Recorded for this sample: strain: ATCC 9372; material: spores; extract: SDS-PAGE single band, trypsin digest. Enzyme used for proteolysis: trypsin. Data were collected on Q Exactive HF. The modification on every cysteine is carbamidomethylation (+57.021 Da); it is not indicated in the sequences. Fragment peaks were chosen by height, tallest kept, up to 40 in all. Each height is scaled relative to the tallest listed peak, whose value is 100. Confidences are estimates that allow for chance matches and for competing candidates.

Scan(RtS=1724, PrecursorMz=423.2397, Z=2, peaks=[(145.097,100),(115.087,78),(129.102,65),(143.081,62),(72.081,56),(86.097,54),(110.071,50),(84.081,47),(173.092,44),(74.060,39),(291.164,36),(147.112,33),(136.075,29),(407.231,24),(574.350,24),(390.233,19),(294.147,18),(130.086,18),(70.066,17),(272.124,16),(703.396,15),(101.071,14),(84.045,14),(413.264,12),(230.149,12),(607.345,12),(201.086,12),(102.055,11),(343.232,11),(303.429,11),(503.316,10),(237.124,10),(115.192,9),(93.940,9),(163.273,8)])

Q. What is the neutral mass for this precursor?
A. 844.465 Da, obtained as 2 × (m/z − 1.00728).

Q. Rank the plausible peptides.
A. AAEALVSGK
How sure: secure, 99%

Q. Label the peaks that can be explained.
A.
147.11 y1
291.16 y3
390.23 y4
503.32 y5
574.35 y6
703.40 y7
143.08 b2
272.12 b3
129.10 y1-H2O
130.09 y1-NH3
115.09 a2
173.09 int. AE-CO
201.09 int. AE
72.08 imm(V)
84.05 imm(E-H2O)
84.08 imm(K-NH3)
86.10 imm(L/I)
102.06 imm(E)

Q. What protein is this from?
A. Diacylglycerol kinase (BATR1942_10310, A0ABN3ZDK4), residues 111 to 119.

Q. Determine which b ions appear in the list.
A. b2 and b3.

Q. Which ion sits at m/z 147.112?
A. That's y1 at m/z 147.112, in other words the last residue (K), charge 1+.